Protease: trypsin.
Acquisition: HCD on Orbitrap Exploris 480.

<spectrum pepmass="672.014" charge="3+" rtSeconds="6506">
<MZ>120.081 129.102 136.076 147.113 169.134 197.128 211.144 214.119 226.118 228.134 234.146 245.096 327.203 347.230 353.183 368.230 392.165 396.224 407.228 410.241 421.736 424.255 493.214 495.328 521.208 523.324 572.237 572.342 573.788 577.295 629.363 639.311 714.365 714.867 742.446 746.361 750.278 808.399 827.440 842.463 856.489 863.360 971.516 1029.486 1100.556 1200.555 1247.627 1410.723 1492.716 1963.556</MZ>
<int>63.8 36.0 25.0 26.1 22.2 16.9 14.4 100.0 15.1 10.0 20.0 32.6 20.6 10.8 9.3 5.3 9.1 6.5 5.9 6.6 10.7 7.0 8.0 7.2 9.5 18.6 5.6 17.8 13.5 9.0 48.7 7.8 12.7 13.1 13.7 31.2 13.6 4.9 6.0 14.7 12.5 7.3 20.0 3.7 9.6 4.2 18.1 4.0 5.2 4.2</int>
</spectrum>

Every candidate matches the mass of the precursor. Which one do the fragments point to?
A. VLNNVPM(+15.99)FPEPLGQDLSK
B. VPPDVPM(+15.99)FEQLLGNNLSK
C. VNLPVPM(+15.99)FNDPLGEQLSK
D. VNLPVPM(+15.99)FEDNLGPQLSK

(D)

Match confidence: 99%
Peak labels:
* 214.119 = b(2)
* 120.081 = Imm-F
* 629.363 = y(6)
* 129.102 = y(1)-H2O
* 245.096 = PM(+15.99) internal
* 746.361 = y(13)++
* 147.113 = y(1)
* 169.134 = PV-CO internal
* 327.203 = b(3)
* 234.146 = y(2)
* 971.516 = y(9)
* 523.324 = b(5)
* 1247.627 = y(11)
* 572.342 = y(5)
* 197.128 = PV internal
* 226.118 = PQ internal
* 211.144 = LP internal
* 742.446 = y(7)
* 750.278 = PM(+15.99)FEDN internal
* 714.867 = y(13)-CH4SO++ isotope
* 714.365 = y(13)-CH4SO++
* 856.489 = y(8)
* 347.230 = y(3)
* 228.134 = NL internal
* 1100.556 = y(10)
* 521.208 = PM(+15.99)FE internal
* 392.165 = PM(+15.99)F internal
* 495.328 = a(5)
* 424.255 = b(4)
* 396.224 = LGPQ internal
* 407.228 = b(4)-NH3